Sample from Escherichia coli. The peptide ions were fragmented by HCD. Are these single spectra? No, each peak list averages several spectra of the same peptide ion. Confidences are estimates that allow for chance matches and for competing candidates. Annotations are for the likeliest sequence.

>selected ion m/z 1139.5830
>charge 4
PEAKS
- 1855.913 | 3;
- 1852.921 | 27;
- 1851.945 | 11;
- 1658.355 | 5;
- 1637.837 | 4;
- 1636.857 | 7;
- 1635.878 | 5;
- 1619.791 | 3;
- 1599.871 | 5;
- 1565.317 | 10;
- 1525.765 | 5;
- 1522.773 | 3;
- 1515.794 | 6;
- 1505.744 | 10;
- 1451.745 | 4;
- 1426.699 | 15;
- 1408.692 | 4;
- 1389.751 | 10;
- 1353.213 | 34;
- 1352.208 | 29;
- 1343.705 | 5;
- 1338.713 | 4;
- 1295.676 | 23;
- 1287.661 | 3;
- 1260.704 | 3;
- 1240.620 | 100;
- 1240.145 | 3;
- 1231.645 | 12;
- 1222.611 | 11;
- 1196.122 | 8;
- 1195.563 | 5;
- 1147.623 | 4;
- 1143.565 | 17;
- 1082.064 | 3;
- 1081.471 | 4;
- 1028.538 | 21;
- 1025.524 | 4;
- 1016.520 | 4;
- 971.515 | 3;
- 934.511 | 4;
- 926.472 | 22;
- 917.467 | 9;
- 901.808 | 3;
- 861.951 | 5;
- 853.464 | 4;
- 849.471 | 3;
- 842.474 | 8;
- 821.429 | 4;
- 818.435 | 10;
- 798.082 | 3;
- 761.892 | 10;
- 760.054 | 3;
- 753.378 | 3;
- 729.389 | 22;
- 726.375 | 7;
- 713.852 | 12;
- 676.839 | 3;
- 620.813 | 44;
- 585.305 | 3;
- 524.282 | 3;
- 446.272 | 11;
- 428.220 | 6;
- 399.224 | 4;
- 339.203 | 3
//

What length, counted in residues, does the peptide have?
The peptide has 42 residues.

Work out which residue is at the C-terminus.
Arginine, i.e. R.

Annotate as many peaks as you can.
  446.27 y(4)
  729.39 y(7)
  842.47 y(8)
  971.52 y(9)
  1028.54 y(10)
  1143.57 y(11)
  1240.62 y(12)
  620.81 y(12)^2
  1426.70 y(13)
  713.85 y(13)^2
  1525.77 y(14)
  1852.92 y(17)
  849.47 b(8)
  676.84 b(12)^2
  1451.75 b(13)
  726.38 b(13)^2
  1522.77 b(14)
  761.89 b(14)^2
  818.44 b(15)^2
  861.95 b(16)^2
  1851.95 b(17)
  926.47 b(17)^2
  1025.52 b(19)^2
  1082.06 b(20)^2
  760.05 b(21)^3
  1196.12 b(22)^2
  1231.65 b(23)^2
  821.43 b(23)^3
  1295.68 b(24)^2
  1352.21 b(25)^2
  901.81 b(25)^3
  1515.79 b(28)^2
  1565.32 b(29)^2
  1658.36 b(30)^2
  1222.61 y(12)-H2O
  1408.69 y(13)-H2O
  1505.74 b(14)-NH3
  753.38 b(14)-NH3^2
  917.47 b(17)-H2O^2
  1016.52 b(19)-H2O^2
  1343.71 b(25)-NH3^2
  339.20 int(QLP)
  428.22 int(DLAQ)

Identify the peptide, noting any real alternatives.
VTGGLHQRPEYNVALSEPTLDLAQLPTEVWPN(deam)GELPADLASR
Confidence: 0.99
Runners-up: none close

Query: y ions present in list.
y4, y7, y8, y9, y10, y11, y12, y13, y14 and y17.

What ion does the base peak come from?
m/z 1240.620: y(12), the last 12 residues (PNGELPADLASR), charge 1+.

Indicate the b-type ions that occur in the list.
b8, b12, b13, b14, b15, b16, b17, b19, b20, b21, b22, b23, b24, b25, b28, b29 and b30.